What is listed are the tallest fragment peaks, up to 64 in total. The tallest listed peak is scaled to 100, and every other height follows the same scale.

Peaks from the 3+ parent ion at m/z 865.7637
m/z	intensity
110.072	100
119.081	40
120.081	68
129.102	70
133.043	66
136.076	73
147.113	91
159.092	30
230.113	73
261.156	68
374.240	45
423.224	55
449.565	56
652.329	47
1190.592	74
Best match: TQPPDLPPTALGGC(+57.02)PSGWNQFLNK
Estimated probability: 0.90
Runners-up: none in contention
PTMs: carbamidomethylation on C14; Chemical formula: C116H175N31O35S; Bond coverage: 6 of 23; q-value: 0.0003; From protein: C-type mannose receptor 2 (MRC2, F6SEM5); Residues: 928-951; Protein's organism: Equus caballus; Measured neutral mass: 2594.269 Da; Stretches of unproven order: T1-Q2, P3-L6, P7-C14, P15-F21
Identified fragments: 147.11 (y1), 1190.59 (y10), 230.11 (b2), 129.10 (y1-H2O), 120.08 (imm(F)), 261.16 (y2), 133.04 (imm(C(cam))), 423.22 (int PPDL), 652.33 (b6), 374.24 (y3), 159.09 (imm(W))

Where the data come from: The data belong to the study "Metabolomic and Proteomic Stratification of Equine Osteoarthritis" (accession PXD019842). Sample species: Equus caballus. Conditions of this sample: material: synovial fluid; extract: ProteoMiner depleted. Proteins were subjected to digestion with trypsin. Measured on Q Exactive.